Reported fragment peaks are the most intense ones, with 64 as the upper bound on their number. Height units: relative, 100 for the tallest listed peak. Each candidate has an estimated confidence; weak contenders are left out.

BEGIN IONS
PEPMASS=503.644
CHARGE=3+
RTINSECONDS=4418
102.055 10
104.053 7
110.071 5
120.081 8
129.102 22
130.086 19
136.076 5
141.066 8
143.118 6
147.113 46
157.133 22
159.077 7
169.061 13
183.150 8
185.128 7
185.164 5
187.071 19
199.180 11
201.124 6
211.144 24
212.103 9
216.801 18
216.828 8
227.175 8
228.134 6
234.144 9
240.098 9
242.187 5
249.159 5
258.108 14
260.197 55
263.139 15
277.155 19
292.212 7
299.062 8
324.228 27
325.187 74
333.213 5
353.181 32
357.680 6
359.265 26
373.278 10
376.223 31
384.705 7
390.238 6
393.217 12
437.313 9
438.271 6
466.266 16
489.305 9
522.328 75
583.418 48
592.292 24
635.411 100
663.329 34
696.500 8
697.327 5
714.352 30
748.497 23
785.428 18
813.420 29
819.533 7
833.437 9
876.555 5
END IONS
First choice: VERQSNVLPIIIK, high, 99%
Mods: none | From protein: Translation initiation factor IF-2, mitochondrial (Mtif2, Q91YJ5) | Protein positions: 509-521 | Species: Mus musculus | Measured neutral mass: 1507.910 Da | Residues whose order the peaks leave open: V1-N6, P9-I10
Ion assignments: [(102.06, "E immonium"), (129.10, "y1-H2O"), (130.09, "y1-NH3"), (147.11, "y1"), (201.12, "a2"), (242.19, "y2-H2O"), (260.20, "y2"), (292.21, "y5 2+"), (324.23, "int LPI"), (357.68, "b6 2+"), (373.28, "y3"), (437.31, "int LPII"), (583.42, "y5"), (696.50, "y6"), (697.33, "b6-NH3"), (714.35, "b6"), (785.43, "a7"), (813.42, "b7")]
Probable co-eluting peptide: EGAIIYVIK (2+, m/z 503.30): b2 187.07, b3 258.11, y3 359.27, y4 522.33, y5 635.41, y6 748.50, y7 819.53, y8 876.56

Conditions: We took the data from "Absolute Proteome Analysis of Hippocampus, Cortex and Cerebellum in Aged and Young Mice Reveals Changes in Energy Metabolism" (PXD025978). Taxon: Mus musculus. Experimental condition: strain: C57BL/10J; extract: SDS lysate, MED FASP LysC and trypsin digest. Digest: trypsin. Mass spectrometer: Q Exactive HF. Fragmentation method: HCD.